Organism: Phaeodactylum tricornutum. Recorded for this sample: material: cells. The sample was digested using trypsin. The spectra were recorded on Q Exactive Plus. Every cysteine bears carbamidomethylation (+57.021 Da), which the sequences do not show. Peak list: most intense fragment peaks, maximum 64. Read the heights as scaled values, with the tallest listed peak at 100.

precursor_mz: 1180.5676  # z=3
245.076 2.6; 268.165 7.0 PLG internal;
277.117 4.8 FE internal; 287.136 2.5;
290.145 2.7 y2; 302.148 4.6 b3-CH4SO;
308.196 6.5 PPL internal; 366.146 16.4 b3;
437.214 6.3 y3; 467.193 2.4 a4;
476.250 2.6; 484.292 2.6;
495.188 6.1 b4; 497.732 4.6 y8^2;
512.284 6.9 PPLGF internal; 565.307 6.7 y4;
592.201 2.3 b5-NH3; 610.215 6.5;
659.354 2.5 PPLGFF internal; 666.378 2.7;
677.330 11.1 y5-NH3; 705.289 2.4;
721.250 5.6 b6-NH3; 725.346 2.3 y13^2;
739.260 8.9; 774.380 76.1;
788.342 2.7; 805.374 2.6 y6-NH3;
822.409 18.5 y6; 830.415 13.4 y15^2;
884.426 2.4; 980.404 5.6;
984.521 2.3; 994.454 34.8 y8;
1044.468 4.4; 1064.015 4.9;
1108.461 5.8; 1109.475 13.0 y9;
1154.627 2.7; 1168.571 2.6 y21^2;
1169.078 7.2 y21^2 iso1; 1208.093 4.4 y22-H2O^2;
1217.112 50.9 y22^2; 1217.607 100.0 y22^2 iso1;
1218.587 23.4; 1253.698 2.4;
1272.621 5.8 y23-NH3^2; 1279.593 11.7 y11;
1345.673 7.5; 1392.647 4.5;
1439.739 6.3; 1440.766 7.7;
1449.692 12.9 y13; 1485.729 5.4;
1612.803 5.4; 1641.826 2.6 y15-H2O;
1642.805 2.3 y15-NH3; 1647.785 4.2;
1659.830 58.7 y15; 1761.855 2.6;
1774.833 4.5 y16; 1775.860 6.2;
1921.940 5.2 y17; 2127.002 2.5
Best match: M[Oxidation]AFENELGAQPPLGFFDPLGLVADGDQEKFDR
Estimated probability: 90%
Also possible: n/a
Modifications: oxidation on M1 | Formula: C159H235N39O51S | Precursor mass error: +2.7 ppm | Share of listed intensity explained: 68% | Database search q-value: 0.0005